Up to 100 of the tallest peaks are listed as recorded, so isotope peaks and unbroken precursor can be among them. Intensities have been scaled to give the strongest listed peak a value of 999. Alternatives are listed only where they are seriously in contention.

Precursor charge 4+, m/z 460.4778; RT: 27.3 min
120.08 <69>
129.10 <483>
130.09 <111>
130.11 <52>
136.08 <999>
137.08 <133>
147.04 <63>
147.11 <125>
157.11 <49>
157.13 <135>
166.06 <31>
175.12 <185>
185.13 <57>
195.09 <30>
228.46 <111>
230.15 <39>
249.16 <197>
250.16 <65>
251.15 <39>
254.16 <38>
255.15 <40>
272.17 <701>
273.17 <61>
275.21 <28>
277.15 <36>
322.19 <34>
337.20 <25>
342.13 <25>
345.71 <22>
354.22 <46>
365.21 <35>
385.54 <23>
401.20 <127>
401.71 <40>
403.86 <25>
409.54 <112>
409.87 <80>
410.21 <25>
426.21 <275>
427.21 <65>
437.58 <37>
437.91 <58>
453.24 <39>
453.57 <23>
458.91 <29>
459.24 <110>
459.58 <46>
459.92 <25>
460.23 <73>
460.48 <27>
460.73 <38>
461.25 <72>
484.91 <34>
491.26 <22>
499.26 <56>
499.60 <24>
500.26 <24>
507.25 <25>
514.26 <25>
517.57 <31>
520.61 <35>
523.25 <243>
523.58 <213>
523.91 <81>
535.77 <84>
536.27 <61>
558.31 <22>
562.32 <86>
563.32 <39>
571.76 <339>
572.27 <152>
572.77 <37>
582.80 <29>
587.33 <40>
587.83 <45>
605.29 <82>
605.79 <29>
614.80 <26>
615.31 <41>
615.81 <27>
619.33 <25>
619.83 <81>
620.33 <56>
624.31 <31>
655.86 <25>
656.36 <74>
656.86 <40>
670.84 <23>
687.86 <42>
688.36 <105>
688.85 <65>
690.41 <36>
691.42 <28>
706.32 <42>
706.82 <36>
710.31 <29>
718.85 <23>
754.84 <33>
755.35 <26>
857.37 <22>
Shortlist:
1. RPGDERFPRDPEDPR, 0.99
Calculated monoisotopic mass: 1837.8820 Da; Intensity explained: 30%; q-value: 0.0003
Fragment ions:
y2: 272.17
b4: 426.21
b13+++: 523.25
b13+++ M+1: 523.58
y1: 175.12
b10+++: 409.54
b10-NH3++: 605.29
b13+++ M+2: 523.91
b10+++ M+1: 409.87
imm(F): 120.08
b4 M+1: 427.21
y2 M+1: 273.17
y1-H2O: 157.11
y2-NH3: 255.15
b2: 254.16
prec++++ M+1: 460.73
b12+++: 484.91
y6-H2O: 710.31
prec++++: 460.48
b10+++ M+2: 410.21
int DPE: 342.13

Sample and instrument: Species of origin: Homo sapiens. Conditions of this sample: strain: HEK-293T; material: nuclear extract; extract: mNeonGreen-Trap immunoprecipitation. Proteolysis: trypsin. Note that the data were acquired on Orbitrap Exploris 480 with HCD fragmentation.